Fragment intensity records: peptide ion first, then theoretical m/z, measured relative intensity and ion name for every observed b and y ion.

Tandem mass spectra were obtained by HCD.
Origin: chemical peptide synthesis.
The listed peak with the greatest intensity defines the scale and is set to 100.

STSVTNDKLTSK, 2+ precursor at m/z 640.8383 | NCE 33
(147.113,16) <y1>
(189.087,43) <b2>
(234.145,30) <y2>
(276.119,17) <b3>
(335.193,26) <y3>
(375.187,5) <b4>
(403.224,3) <y7^2>
(448.277,15) <y4>
(453.748,28) <y8^2>
(476.235,4) <b5>
(503.282,19) <y9^2>
(546.798,64) <y10^2>
(576.372,20) <y5>
(597.322,17) <y11^2>
(691.398,14) <y6>
(705.305,3) <b7>
(805.441,32) <y7>
(833.400,2) <b8>
(906.489,100) <y8>
(946.484,8) <b9>
(1005.557,18) <y9>
(1047.532,5) <b10>
(1092.589,39) <y10>
(1134.564,2) <b11>

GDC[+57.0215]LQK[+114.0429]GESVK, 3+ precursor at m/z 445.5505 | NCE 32
(147.113,37) <y1>
(173.056,24) <b2>
(246.181,10) <y2>
(333.086,52) <b3>
(333.213,27) <y3>
(381.211,15) <y6^2>
(445.241,5) <y7^2>
(446.170,8) <b4>
(462.256,12) <y4>
(501.783,9) <y8^2>
(519.277,100) <y5>
(574.229,4) <b5>
(581.798,7) <y9^2>
(639.311,1) <y10^2>
(761.415,24) <y6>
(889.474,12) <y7>
(1002.558,2) <y8>

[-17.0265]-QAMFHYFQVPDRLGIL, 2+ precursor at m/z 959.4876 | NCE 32
(314.117,12) <b3>
(461.185,4) <b4>
(571.393,25) <y5>
(598.244,92) <b5>
(729.399,21) <y12^2>
(752.346,5) <b12^2>
(761.308,47) <b6>
(783.472,100) <y7>
(808.888,4) <b13^2>
(837.398,17) <b14^2>
(882.541,35) <y8>
(893.940,9) <b15^2>
(908.376,17) <b7>
(1010.599,32) <y9>
(1036.435,33) <b8>
(1135.503,24) <b9>
(1157.668,77) <y10>
(1320.731,70) <y11>
(1457.790,12) <y12>

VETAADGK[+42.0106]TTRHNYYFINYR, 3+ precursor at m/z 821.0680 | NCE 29
(175.119,3) <y1>
(229.118,45) <b2>
(330.166,16) <b3>
(565.309,3) <y4>
(712.378,14) <y5>
(773.881,4) <y11^2>
(824.405,10) <y12^2>
(875.441,8) <y6>
(909.458,7) <y13^2>
(937.968,63) <y14^2>
(995.482,51) <y15^2>
(1031.000,66) <y16^2>
(1038.504,4) <y7>
(1066.519,41) <y17^2>
(1117.043,100) <y18^2>
(1152.547,7) <y8>
(1181.564,23) <y19^2>

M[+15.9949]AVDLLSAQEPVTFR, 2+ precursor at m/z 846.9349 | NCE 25
(175.119,5) <y1>
(219.080,17) <b2>
(318.148,31) <b3>
(322.187,5) <y2>
(423.235,10) <y3>
(433.175,22) <b4>
(522.303,1) <y4>
(546.259,26) <b5>
(619.356,41) <y5>
(659.343,25) <b6>
(737.899,2) <y13^2>
(746.375,9) <b7>
(748.399,22) <y6>
(817.412,5) <b8>
(876.457,32) <y7>
(945.471,5) <b9>
(947.495,35) <y8>
(1034.526,100) <y9>
(1074.514,11) <b10>
(1147.611,47) <y10>
(1260.695,12) <y11>
(1270.635,2) <b12>
(1375.722,35) <y12>
(1474.790,7) <y13>

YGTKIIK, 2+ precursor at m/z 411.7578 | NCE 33
(147.113,91) <y1>
(221.092,27) <b2>
(260.197,39) <y2>
(301.715,6) <y5^2>
(322.140,7) <b3>
(330.226,18) <y6^2>
(373.281,34) <y3>
(450.235,16) <b4>
(501.376,18) <y4>
(563.319,36) <b5>
(602.424,24) <y5>
(659.445,100) <y6>
(676.403,9) <b6>

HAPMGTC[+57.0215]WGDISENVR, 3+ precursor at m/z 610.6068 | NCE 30
(175.119,9) <y1>
(209.103,16) <b2>
(274.187,1) <y2>
(298.136,4) <b6^2>
(359.198,2) <y6^2>
(388.230,11) <y3>
(437.197,9) <b4>
(471.191,4) <b8^2>
(494.218,7) <b5>
(517.273,19) <y4>
(538.262,2) <y9^2>
(595.266,20) <b6>
(604.305,100) <y5>
(717.389,39) <y6>
(755.296,56) <b7>
(832.416,38) <y7>
(889.437,87) <y8>
(941.376,5) <b8>
(1075.517,29) <y9>
(1113.424,27) <b10>
(1235.547,2) <y10>

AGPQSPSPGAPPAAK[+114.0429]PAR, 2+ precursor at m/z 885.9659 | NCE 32
(175.119,4) <y1>
(226.119,25) <b3>
(343.209,14) <y3>
(354.177,4) <b4>
(441.209,10) <b5>
(573.823,18) <y11^2>
(585.347,4) <y4>
(625.294,8) <b7>
(821.937,7) <y16^2>
(824.474,10) <y7>
(850.405,11) <b10>
(921.526,94) <y8>
(1049.585,5) <y10>
(1146.638,60) <y11>
(1233.670,9) <y12>
(1330.723,100) <y13>
(1417.755,22) <y14>

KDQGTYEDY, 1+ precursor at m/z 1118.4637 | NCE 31
(182.081,11) <y1>
(244.129,57) <b2>
(297.108,13) <y2>
(372.188,53) <b3>
(426.151,5) <y3>
(429.209,21) <b4>
(530.257,43) <b5>
(589.214,13) <y4>
(693.320,54) <b6>
(747.283,4) <y6>
(822.363,52) <b7>
(875.342,12) <y7>
(937.390,100) <b8>
(990.369,3) <y8>

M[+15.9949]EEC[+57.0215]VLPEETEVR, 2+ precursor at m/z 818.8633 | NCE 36
(175.119,11) <y1>
(274.187,16) <y2>
(277.085,28) <b2>
(403.230,2) <y3>
(406.128,28) <b3>
(430.211,2) <y7^2>
(504.278,10) <y4>
(566.159,9) <b4>
(633.320,11) <y5>
(665.227,2) <b5>
(762.363,4) <y6>
(859.416,100) <y7>
(972.500,43) <y8>
(1071.568,16) <y9>
(1231.599,17) <y10>
(1360.641,7) <y11>

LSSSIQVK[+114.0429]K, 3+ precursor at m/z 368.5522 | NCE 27
(147.113,24) <y1>
(201.123,55) <b2>
(288.155,4) <b3>
(308.692,5) <y4^2>
(365.235,12) <y5^2>
(375.187,27) <b4>
(389.251,86) <y2>
(408.751,6) <y6^2>
(452.267,14) <y7^2>
(488.319,100) <y3>
(495.783,5) <y8^2>
(616.378,98) <y4>
(729.462,36) <y5>
(816.494,37) <y6>

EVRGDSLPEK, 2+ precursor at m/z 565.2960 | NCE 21
(147.113,19) <y1>
(276.155,1) <y2>
(373.208,58) <y3>
(379.196,2) <b7^2>
(385.219,2) <b3>
(427.722,5) <b8^2>
(486.292,1) <y4>
(492.243,4) <b9^2>
(500.775,100) <y9^2>
(557.268,48) <b5>
(573.324,37) <y5>
(644.300,2) <b6>
(757.384,49) <b7>
(854.437,2) <b8>
(983.479,23) <b9>

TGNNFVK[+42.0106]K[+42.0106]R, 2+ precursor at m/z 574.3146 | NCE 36
(159.076,15) <b2>
(175.119,24) <y1>
(273.119,9) <b3>
(307.703,1) <y4^2>
(345.224,28) <y2>
(381.237,2) <y5^2>
(387.162,6) <b4>
(515.330,96) <y3>
(534.231,5) <b5>
(614.398,100) <y4>
(761.467,53) <y5>
(875.510,33) <y6>
(973.510,1) <b8>
(989.553,8) <y7>
(1046.574,5) <y8>